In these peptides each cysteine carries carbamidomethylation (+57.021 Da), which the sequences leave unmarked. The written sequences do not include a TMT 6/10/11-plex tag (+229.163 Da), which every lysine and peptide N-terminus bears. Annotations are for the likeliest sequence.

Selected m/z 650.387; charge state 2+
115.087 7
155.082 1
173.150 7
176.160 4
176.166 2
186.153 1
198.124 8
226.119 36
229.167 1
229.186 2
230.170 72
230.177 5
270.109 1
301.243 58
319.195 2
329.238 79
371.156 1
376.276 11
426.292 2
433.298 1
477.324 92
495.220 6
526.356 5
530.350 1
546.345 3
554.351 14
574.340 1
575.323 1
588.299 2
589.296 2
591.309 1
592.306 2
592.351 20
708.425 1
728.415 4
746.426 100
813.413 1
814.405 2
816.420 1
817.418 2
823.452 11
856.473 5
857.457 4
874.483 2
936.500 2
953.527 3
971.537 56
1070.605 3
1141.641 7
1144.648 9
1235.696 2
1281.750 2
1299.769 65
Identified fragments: 376.276 [y(1)], 477.324 [y(2)], 592.351 [y(3)], 746.426 [y(5)], 874.483 [y(6)], 971.537 [y(7)], 329.238 [b(1)], 426.292 [b(2)], 554.351 [b(3)], 708.425 [b(5)], 823.452 [b(6)], 574.340 [y(3)-H2O], 575.323 [y(3)-NH3], 728.415 [y(5)-H2O], 856.473 [y(6)-H2O], 857.457 [y(6)-NH3], 953.527 [y(7)-H2O], 301.243 [a(1)], 526.356 [a(3)], 1299.769 [precursor], 155.082 [internal PG], 198.124 [internal PQ-CO], 226.119 [internal PQ], 270.109 [internal PGN[Deamidated]], 371.156 [internal PGN[Deamidated]T], 495.220 [internal PQPGN[Deamidated]], 230.170 [cleaved tag]
Sequences that fit:
1. VPQPGN[Deamidated]TK 99%
Molecular formula: C52[13C]8H100N12[15N]2O17; Calculated monoisotopic mass: 1298.7600 Da; Intensity explained: 90%; Cleavages seen: 6 of 7; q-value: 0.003; Protein: Small proline-rich protein 3 (SPRR3, Q9UBC9); Order taken from the database: P4-G5

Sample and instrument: Sample species: Homo sapiens. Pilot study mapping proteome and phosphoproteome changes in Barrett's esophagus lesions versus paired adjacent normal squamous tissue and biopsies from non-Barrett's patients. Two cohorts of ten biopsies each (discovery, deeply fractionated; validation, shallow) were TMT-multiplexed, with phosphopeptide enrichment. Recorded for this sample: material: esophageal biopsy; multiplexed: Barrett's esophagus, paired adjacent normal and non-Barrett's control biopsies. Proteolysis was carried out with trypsin. Note that the instrument was Q Exactive HF-X. Fragment m/z values are singly charged equivalents where a charge could be assigned, and as recorded otherwise.